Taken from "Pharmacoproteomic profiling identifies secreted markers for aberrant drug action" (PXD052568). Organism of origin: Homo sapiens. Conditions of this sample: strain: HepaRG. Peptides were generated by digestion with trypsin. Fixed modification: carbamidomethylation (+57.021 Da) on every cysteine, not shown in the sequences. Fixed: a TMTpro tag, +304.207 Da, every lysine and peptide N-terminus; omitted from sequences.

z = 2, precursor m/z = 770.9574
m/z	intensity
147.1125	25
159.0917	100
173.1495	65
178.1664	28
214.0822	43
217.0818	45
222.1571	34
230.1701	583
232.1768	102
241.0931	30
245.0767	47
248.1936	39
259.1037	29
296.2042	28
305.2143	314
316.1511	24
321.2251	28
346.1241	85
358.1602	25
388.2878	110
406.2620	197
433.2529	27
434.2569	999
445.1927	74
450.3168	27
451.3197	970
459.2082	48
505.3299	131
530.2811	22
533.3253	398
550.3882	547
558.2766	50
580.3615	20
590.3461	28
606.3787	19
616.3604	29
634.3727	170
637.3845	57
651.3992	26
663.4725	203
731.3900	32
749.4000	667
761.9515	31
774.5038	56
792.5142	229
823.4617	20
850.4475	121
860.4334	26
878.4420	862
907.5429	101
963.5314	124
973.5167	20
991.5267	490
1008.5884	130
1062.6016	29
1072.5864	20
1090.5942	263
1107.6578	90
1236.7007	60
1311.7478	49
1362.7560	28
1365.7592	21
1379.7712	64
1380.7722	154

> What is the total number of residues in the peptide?
The peptide has 8 residues.

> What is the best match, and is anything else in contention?
1. EVTDEIVK 99%

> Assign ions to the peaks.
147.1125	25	none
159.0917	100	none
173.1495	65	none
178.1664	28	none
214.0822	43	none
217.0818	45	int. TD
222.1571	34	none
230.1701	583	none
232.1768	102	none
241.0931	30	none
245.0767	47	int. DE
248.1936	39	none
259.1037	29	none
296.2042	28	none
305.2143	314	tag ion
316.1511	24	int. VTD
321.2251	28	none
346.1241	85	int. TDE
358.1602	25	int. DEI
388.2878	110	none
406.2620	197	a1+
433.2529	27	none
434.2569	999	b1+
445.1927	74	int. VTDE
450.3168	27	none
451.3197	970	y1+
459.2082	48	int. TDEI
505.3299	131	a2+
530.2811	22	none
533.3253	398	b2+
550.3882	547	y2+
558.2766	50	none
580.3615	20	none
590.3461	28	none
606.3787	19	a3+
616.3604	29	b3-H2O+
634.3727	170	b3+
637.3845	57	none
651.3992	26	none
663.4725	203	y3+
731.3900	32	b4-H2O+
749.4000	667	b4+
761.9515	31	precursor-H2O++
774.5038	56	y4-H2O+
792.5142	229	y4+
823.4617	20	none
850.4475	121	a5+
860.4334	26	b5-H2O+
878.4420	862	b5+
907.5429	101	y5+
963.5314	124	a6+
973.5167	20	b6-H2O+
991.5267	490	b6+
1008.5884	130	y6+
1062.6016	29	a7+
1072.5864	20	b7-H2O+
1090.5942	263	b7+
1107.6578	90	y7+
1236.7007	60	none
1311.7478	49	none
1362.7560	28	none
1365.7592	21	none
1379.7712	64	none
1380.7722	154	none

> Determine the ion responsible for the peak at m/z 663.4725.
m/z 663.4725, ion y3+, the last 3 residues (IVK), charge 1+.

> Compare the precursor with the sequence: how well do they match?
With a calculated m/z of 770.9575, the error comes to -0.2 ppm.